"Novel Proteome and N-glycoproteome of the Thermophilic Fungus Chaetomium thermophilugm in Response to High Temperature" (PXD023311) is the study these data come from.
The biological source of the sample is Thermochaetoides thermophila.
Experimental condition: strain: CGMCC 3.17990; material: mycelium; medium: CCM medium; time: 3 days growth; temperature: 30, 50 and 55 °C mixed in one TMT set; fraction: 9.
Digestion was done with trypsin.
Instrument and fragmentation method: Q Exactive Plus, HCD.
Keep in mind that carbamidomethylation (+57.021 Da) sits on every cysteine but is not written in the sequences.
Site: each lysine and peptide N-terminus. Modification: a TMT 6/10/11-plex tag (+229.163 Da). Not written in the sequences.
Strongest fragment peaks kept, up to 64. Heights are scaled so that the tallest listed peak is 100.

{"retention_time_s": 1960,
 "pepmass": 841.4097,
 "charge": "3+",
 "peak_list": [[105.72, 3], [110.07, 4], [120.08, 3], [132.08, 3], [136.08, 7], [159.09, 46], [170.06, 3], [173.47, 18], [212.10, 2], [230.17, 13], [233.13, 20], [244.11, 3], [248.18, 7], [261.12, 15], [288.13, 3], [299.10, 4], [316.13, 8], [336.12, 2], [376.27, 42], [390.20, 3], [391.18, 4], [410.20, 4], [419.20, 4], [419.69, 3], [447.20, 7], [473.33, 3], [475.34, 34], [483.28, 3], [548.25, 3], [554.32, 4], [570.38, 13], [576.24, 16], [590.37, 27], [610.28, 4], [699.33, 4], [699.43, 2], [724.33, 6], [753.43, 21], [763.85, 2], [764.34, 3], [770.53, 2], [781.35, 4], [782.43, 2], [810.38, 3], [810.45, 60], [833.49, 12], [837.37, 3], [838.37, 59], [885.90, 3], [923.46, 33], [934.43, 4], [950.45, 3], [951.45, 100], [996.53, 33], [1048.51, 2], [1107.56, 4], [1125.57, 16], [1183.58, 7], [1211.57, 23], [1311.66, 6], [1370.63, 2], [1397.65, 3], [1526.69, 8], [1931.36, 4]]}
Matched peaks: 136.08 = Imm-Y, 159.09 = Imm-W, 230.17 = tag ion, 233.13 = internal PY-CO, 244.11 = internal WG, 261.12 = internal PY, 288.13 = internal WE-CO, 316.13 = internal WE, 336.12 = internal GYD, 376.27 = y_1, 390.20 = b_1, 447.20 = internal PYW, 475.34 = y_2, 576.24 = internal PYWE, 590.37 = y_3, 610.28 = b_3, 724.33 = b_4, 753.43 = y_4, 781.35 = b_5, 810.38 = a_6, 810.45 = y_5, 838.37 = b_6, 923.46 = a_7, 934.43 = b_7-NH3, 951.45 = b_7, 996.53 = y_6, 1048.51 = b_8, 1107.56 = y_7-H2O, 1125.57 = y_7, 1183.58 = a_9, 1211.57 = b_9, 1311.66 = y_8, 1397.65 = b_10, 1526.69 = b_11
Suggested sequence: CGYNGGLPYWEWGYDVK
Conf.: very high, 99%
PTMs: only the fixed ones | Formula: C113[13C]8H166N24[15N]2O31S | Intensity explained: 83% | Bonds covered: 15 of 16 | Order taken from the database: G2-Y3